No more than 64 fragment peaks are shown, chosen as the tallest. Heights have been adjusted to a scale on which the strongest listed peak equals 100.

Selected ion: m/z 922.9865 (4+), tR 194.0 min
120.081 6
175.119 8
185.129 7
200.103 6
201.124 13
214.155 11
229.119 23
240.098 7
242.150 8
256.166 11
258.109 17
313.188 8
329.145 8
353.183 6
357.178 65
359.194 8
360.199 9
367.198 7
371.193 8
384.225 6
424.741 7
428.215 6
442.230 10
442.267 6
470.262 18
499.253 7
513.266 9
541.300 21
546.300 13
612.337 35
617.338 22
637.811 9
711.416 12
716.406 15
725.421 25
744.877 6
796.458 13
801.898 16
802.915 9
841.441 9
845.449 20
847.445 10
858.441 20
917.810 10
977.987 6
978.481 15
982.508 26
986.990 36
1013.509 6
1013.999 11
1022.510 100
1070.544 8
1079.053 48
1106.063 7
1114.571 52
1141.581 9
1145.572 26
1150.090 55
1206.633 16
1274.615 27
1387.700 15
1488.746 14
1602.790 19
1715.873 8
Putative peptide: RGDAVLVHAGSGGVGQAAIAIALHAGC[Carbamidomethyl]DVFTTVGTPDK [60%]
Measured neutral mass: 3687.917 Da
Assigned peaks:
120.08: Imm-F
256.17: int(AAI)
359.19: y3
384.23: int(QAAI)
424.74: b8++
442.23: y4-H2O
499.25: b5
612.34: b6
711.42: b7
977.99: y19-H2O++
978.48: y19-NH3++
986.99: y19++
1070.54: y21-NH3++
1079.05: y21++
1106.06: y22-NH3++
1114.57: y22++

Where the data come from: The sample is from Bombyx mori. Sample conditions: extract: HILIC glycopeptide enrichment, trypsin in-solution digest. The protein sample was treated with trypsin for digestion. These are HCD spectra acquired on Q Exactive HF.